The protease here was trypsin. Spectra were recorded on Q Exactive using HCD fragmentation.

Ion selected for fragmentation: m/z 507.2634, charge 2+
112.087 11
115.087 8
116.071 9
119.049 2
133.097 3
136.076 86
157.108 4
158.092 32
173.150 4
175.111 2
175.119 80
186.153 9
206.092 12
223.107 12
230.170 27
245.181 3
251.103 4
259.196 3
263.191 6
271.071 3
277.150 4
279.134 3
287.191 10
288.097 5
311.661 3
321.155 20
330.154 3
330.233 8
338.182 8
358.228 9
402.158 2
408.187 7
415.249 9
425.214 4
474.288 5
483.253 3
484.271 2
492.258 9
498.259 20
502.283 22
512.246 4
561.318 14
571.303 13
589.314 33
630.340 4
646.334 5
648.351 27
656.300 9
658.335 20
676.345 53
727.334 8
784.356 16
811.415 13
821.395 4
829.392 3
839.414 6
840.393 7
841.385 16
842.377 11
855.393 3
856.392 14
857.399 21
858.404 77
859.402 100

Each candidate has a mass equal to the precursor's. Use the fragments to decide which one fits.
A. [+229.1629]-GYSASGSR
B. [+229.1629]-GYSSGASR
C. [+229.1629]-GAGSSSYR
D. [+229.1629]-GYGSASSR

Answer: C ([+229.1629]-GAGSSSYR). Per candidate, the matched b and y ions number 4 for A, 4 for B, 13 for C and 4 for D.

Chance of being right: 0.99
Fragment ions:
175.119  y1
338.182  y2
425.214  y3
512.246  y4
656.300  y6
727.334  y7
287.191  b1
358.228  b2
415.249  b3
502.283  b4
589.314  b5
676.345  b6
839.414  b7
157.108  y1-H2O
158.092  y1-NH3
321.155  y2-NH3
408.187  y3-NH3
484.271  b4-H2O
571.303  b5-H2O
658.335  b6-H2O
821.395  b7-H2O
259.196  a1
330.233  a2
474.288  a4
561.318  a5
648.351  a6
811.415  a7
498.259  prec-H2O^2
223.107  SY-CO internal
251.103  SY internal
112.087  imm R-NH3
136.076  imm Y
230.170  intact tag